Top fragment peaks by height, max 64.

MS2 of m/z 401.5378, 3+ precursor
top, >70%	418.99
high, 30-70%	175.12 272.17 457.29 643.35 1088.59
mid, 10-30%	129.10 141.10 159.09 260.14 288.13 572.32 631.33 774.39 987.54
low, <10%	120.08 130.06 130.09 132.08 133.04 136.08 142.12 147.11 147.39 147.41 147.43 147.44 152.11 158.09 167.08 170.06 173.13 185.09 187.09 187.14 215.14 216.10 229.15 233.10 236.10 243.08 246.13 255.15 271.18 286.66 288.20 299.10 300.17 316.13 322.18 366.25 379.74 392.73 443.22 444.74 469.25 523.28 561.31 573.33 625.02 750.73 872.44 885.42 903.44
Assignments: 175.12 y1 +R | 272.17 y2 +P | 457.29 y4 +GK | 229.15 y4++ | 572.32 y5 +N(+0.98) | 286.66 y5++ | 643.35 y6 +A | 774.39 y7 +M | 903.44 y8 +E | 300.17 b2 +LW | 158.09 y1-NH3 | 255.15 y2-NH3 | 885.42 y8-H2O | 443.22 y8-H2O++ | 159.09 immonium W
Potential peptides:
  LWEMAN(+0.98)GKPR (secure, 99%)
Modifications: deamidation on N6
Molecular formula: C53H83N15O15S
Error: +0.2 ppm
Share of listed intensity explained: 38%
Bond coverage: 7 of 9
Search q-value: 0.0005
Organism: Trichoplusia ni
Order not shown by the fragments: L1-W2, G7-K8

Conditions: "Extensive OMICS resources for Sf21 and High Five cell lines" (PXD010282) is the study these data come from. The study's record names Spodoptera frugiperda and Trichoplusia ni. Conditions of this sample: strain: High Five; material: cells; extract: tryptic peptides, high pH reversed-phase prefractionated; method: MaxQuant Andromeda peak list, HCD FTMS. Enzymatic digestion was performed using trypsin. The peak lists were processed by MaxQuant, which moves fragments of known charge to their 1+ m/z.